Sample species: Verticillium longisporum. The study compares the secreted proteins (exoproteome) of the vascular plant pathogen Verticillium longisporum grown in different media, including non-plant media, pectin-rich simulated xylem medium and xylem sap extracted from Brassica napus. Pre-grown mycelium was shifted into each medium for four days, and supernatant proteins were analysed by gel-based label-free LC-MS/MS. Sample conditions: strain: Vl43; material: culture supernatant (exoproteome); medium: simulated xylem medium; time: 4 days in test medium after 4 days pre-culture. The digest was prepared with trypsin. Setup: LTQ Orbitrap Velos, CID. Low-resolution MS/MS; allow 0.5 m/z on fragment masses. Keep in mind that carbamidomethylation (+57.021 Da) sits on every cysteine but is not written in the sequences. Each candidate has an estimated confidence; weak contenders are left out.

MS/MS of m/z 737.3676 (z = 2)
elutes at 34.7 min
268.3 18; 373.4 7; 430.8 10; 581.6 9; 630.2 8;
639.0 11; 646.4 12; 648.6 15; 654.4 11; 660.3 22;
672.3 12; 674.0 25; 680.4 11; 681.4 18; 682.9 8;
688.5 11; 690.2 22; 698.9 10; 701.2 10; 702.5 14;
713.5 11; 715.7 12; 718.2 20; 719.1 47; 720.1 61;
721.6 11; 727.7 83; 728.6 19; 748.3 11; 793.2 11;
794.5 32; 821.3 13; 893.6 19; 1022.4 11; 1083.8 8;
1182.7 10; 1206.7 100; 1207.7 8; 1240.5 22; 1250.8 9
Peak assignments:
681.4 y6
794.5 y7
893.6 y8
1206.7 y11
660.3 y12^2
268.3 b3
680.4 b7
1083.8 a11
1207.7 y11 13C
First choice: PGLPSEVITCGESK
Confidence: 99%
Mods: only the fixed ones | Chemical formula: C62H104N16O23S | Mass error: +1.7 ppm | Order taken from the database: P1-G2, P4-E6, T9-K14